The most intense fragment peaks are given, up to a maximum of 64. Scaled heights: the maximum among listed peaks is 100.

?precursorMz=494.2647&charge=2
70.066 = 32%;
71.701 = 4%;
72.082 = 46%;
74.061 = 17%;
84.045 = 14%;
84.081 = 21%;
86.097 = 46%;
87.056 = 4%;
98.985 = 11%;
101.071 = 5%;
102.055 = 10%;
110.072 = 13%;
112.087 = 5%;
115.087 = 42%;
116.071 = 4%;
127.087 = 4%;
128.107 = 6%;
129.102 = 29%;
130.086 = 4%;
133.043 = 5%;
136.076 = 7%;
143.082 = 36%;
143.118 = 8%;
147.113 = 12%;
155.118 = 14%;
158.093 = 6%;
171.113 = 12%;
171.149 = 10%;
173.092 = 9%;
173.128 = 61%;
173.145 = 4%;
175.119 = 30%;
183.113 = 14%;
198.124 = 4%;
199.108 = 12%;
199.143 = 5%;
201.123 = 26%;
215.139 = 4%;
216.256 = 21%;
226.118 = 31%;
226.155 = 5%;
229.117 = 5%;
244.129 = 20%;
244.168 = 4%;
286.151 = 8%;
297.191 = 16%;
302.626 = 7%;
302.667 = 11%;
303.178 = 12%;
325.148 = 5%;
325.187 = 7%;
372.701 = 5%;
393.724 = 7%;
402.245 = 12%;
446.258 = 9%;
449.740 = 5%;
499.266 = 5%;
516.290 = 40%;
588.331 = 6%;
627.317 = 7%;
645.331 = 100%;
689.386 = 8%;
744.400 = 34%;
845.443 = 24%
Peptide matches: {"AATVENVQR": "99%"}
Formula: C40H70N14O15
Calculated mass: 986.5145 Da
Intensity explained: 63%
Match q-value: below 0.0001
Protein: Splicing factor 3a subunit 3 (EmuJ_000377800, A0A068Y3D8)
Species: Echinococcus multilocularis
Observed mass: 986.515 Da
Order taken from the database: none
Peak assignments: Imm-V = 72.082; Imm-T = 74.061; Imm-E-H2O = 84.045; Imm-N = 87.056; Imm-Q = 101.071; Imm-E = 102.055; Imm-R-NH3 = 112.087; a2+ = 115.087; b2+ = 143.082; y1-NH3+ = 158.093; int. AT = 173.092; int. TV-CO = 173.128; y1+ = 175.119; int. TV-H2O = 183.113; int. TV = 201.123; b3-H2O+ = 226.118; int. VE = 229.117; b3+ = 244.129; y2-NH3+ = 286.151; y2+ = 303.178; b4-H2O+ = 325.187; y6++ = 372.701; y3+ = 402.245; y8-H2O++ = 449.740; y4-NH3+ = 499.266; y4+ = 516.290; y5-H2O+ = 627.317; y5+ = 645.331; y6+ = 744.400; y7+ = 845.443

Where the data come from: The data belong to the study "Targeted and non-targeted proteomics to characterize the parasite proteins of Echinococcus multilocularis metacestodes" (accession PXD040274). The sample was prepared from Echinococcus multilocularis. Sample details: material: metacestode vesicle tissue; method: nanoLC C18, Q Exactive, data-dependent label-free. Enzymatic digestion was performed using trypsin. The peptide ions were fragmented by HCD.